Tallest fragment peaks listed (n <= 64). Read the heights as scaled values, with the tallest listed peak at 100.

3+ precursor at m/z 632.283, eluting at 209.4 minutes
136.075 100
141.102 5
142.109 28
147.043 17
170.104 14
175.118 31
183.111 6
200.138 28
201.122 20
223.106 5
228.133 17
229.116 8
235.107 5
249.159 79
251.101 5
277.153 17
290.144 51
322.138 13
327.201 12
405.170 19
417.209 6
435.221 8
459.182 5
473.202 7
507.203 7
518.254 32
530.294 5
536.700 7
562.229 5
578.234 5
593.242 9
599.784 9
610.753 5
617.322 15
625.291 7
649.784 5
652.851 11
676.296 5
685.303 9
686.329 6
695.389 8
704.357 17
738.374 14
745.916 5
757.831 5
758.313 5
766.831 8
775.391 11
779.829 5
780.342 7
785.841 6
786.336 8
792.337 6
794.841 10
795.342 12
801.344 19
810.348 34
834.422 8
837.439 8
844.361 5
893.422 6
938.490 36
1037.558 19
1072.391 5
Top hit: YISYALLAGDASVLDDR + an iron(III) ion in place of three protons (+52.911 Da) (site open) (fairly confident, 90%)
Observed mass: 1893.827 Da
Marked peaks: 136.075: imm(Y) | 175.118: y(1) | 183.111: internal IS-18 | 201.122: internal IS | 223.106: internal SY-28 | 229.116: internal LD | 235.107: internal YA | 249.159: a(2) | 251.101: internal SY | 277.153: b(2) | 290.144: y(2) | 322.138: internal SYA | 405.170: y(3) | 435.221: internal ISYA | 518.254: y(4) | 617.322: y(5) | 704.357: y(6) | 775.391: y(7)

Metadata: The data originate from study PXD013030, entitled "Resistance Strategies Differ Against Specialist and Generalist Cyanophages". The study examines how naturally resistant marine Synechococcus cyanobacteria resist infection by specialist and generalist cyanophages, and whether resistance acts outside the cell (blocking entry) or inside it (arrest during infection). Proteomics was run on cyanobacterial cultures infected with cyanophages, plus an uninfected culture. Recorded for this sample: organism: Synechococcus; treatment: cyanophage infection. Proteolysis was carried out with trypsin. MS instrument: Q Exactive | fragmentation: HCD.